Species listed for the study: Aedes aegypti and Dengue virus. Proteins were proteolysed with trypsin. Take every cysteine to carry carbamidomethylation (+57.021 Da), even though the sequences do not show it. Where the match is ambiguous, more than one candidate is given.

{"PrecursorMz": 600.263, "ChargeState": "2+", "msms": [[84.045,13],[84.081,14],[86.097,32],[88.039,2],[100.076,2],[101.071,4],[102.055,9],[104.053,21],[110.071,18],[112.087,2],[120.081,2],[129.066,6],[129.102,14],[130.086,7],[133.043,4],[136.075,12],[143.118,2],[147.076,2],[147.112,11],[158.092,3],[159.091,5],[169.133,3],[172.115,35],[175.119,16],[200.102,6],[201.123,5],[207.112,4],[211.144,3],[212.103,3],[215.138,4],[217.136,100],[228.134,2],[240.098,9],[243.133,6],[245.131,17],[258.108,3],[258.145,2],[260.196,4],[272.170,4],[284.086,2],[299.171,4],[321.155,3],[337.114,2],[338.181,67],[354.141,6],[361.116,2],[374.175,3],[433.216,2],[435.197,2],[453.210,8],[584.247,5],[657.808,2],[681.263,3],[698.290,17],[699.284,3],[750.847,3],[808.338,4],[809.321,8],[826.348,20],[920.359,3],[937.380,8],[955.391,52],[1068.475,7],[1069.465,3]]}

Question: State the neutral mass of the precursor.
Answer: 1198.511 Da [(m/z − 1.00728) × 2].

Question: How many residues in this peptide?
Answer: Residues: 9.

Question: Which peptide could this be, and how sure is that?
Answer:
  MIEQNMDYR (very high, 99%)

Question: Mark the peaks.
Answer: 175.119 y1 +R; 338.181 y2 +Y; 453.210 y3 +D; 584.247 y4 +M; 698.290 y5 +N; 826.348 y6 +Q; 955.391 y7 +E; 1068.475 y8 +I; 245.131 b2 +MI; 374.175 b3 +E; 158.092 y1-17; 321.155 y2-17; 435.197 y3-18; 681.263 y5-17; 808.338 y6-18; 809.321 y6-17; 937.380 y7-18; 217.136 a2; 215.138 int(IE-28); 240.098 int(EQ-18); 243.133 int(IE); 258.108 int(EQ); 361.116 int(NMD); 84.045 imm. E-18; 86.097 imm. L/I; 88.039 imm. D; 101.071 imm. Q; 102.055 imm. E; 104.053 imm. M; 112.087 imm. R-17; 136.075 imm. Y

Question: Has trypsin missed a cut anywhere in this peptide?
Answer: None were missed.

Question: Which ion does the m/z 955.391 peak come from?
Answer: Peak at m/z 955.391, assigned y7: the last 7 residues (EQNMDYR), charge 1+.

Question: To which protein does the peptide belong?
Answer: Uncharacterized protein (5568501, A0A6I8TDP9, Aedes aegypti), residues 847 to 855; it is shared, with other genes numbering 1.

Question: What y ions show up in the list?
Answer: y1, y2, y3, y4, y5, y6, y7 and y8.